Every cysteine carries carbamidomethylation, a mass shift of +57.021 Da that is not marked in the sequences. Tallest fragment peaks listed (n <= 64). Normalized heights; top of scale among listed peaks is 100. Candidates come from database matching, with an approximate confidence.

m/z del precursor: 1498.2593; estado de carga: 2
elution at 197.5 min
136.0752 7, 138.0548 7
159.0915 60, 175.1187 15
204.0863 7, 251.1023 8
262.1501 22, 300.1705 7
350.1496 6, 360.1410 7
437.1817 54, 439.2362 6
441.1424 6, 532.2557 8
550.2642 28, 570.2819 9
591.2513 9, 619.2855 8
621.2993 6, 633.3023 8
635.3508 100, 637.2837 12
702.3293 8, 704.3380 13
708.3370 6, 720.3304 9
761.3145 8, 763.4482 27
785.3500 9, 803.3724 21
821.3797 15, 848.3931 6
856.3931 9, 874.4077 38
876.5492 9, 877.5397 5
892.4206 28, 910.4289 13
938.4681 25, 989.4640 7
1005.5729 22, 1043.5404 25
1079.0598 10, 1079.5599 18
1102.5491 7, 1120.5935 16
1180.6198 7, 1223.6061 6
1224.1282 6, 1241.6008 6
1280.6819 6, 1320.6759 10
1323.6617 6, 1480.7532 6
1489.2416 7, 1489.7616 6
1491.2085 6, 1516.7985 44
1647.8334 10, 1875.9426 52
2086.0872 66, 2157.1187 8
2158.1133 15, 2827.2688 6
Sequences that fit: {"SYWLSTTAPLPMMPVAEDEIKPYISR": "99%"}
Formula: C137H211N31O40S2; Monoisotopic mass: 2994.4871 Da; Precursor error: +5.7 ppm; Matched intensity: 76%; Taxon: Homo sapiens; Observed mass: 2994.504 Da; Order not shown by the fragments: S1-Y2, S5-T7, P9-L10, P11-M12, P14-V15, A16-E17, E19-I20, P22-I24
Annotated peaks:
| m/z | ion |
|---|---|
| 175.12 | y1 +R |
| 262.15 | y2 +S |
| 635.35 | y5 +PYI |
| 763.45 | y6 +K |
| 1005.57 | y8 +EI |
| 1120.59 | y9 +D |
| 1320.68 | y11 +AE |
| 1516.80 | y13 +PV |
| 1647.83 | y14 +M |
| 1875.94 | y16 +PM |
| 938.47 | y16++ |
| 2086.09 | y18 +PL |
| 1043.54 | y18++ |
| 2157.12 | y19 +A |
| 1079.06 | y19++ |
| 1223.61 | y22++ +STT |
| 251.10 | b2 +SY |
| 437.18 | b3 +W |
| 550.26 | b4 +L |
| 910.43 | b8 |
| 532.26 | b4-H2O |
| 619.29 | b5-H2O |
| 720.33 | b6-H2O |
| 821.38 | b7-H2O |
| 892.42 | b8-H2O |
| 989.46 | b9-H2O |
| 1102.55 | b10-H2O |
| 1489.24 | p-H2O++ |
| 300.17 | internal WL |
| 350.15 | internal YW |
| 360.14 | internal PMM |
| 439.24 | internal PLPM |
| 136.08 | Imm-Y |
| 159.09 | Imm-W |
| 1079.56 | y19++ isotope |
| 2158.11 | y19 isotope |

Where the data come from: The sample is from Homo sapiens. Conditions of this sample: material: prostate tissue (FFPE radical prostatectomy); extract: whole cell protein extract, SAX fractionated; method: Super-SILAC spike-in reference, Q Exactive. Proteolysis was carried out with trypsin. Acquired with HCD fragmentation.